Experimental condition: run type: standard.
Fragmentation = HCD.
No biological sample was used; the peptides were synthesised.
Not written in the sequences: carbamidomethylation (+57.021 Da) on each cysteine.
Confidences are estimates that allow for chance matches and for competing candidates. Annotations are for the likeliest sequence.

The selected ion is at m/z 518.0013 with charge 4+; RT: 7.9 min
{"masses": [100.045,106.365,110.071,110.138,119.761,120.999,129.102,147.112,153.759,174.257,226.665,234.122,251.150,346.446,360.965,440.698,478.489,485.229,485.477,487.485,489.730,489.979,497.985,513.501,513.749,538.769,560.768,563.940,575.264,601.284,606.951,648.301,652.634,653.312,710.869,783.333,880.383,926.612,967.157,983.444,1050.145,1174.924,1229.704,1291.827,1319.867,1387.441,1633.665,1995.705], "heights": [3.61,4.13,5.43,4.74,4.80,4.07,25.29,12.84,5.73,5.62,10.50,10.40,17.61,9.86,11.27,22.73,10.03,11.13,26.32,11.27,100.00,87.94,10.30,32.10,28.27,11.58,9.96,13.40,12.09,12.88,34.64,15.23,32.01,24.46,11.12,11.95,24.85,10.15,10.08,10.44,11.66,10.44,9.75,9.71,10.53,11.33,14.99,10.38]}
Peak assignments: 110.071 -> Imm-H; 129.102 -> y1-H2O; 147.112 -> y1; 251.150 -> b2; 440.698 -> y8++; 489.730 -> y17++++; 489.979 -> y17++++ isotope; 513.501 -> prec-H2O++++; 513.749 -> prec-NH3++++; 563.940 -> y15+++; 606.951 -> y16+++; 648.301 -> y12++; 652.634 -> y17+++; 783.333 -> y7; 880.383 -> y8
Assignment: IHERTHTGEKPCSSNTSK (90%)
Mods: only the fixed ones; Error: +0.2 ppm; Intensity explained: 57%; Observed mass: 2067.976 Da; Order not fixed by the main ion series: R4-H6, T7-K10, C12-S17